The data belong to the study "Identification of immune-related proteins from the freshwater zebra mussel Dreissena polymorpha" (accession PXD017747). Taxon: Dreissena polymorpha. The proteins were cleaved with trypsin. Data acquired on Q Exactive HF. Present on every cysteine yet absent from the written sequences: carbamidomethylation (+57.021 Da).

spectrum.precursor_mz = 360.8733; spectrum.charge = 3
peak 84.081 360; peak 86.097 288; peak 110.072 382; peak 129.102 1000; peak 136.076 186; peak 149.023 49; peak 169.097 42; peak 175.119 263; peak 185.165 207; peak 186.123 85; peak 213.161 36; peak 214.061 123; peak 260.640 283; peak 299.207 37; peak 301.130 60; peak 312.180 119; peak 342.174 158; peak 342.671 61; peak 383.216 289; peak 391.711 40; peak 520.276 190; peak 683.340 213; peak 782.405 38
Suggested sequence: GKIVYHAHR
Probability: 99%
Formula: C49H77N17O11
Error: -0.7 ppm
Share of listed intensity explained: 73%
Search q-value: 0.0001
Protein: NTR domain-containing protein (DPMN_172131, A0A9D4E2J1)
Taxon: Dreissena polymorpha
Stretches of unproven order: G1-K2
Matched peaks:
| m/z | ion |
|---|---|
| 84.081 | immonium K-NH3 |
| 86.097 | immonium L/I |
| 110.072 | immonium H |
| 136.076 | immonium Y |
| 169.097 | b2-NH3 |
| 175.119 | y1 |
| 185.165 | int. IV-CO |
| 186.123 | b2 |
| 213.161 | int. IV |
| 260.640 | y4++ |
| 299.207 | b3 |
| 301.130 | int. YH |
| 312.180 | y2 |
| 342.174 | y5++ |
| 383.216 | y3 |
| 391.711 | y6++ |
| 520.276 | y4 |
| 683.340 | y5 |
| 782.405 | y6 |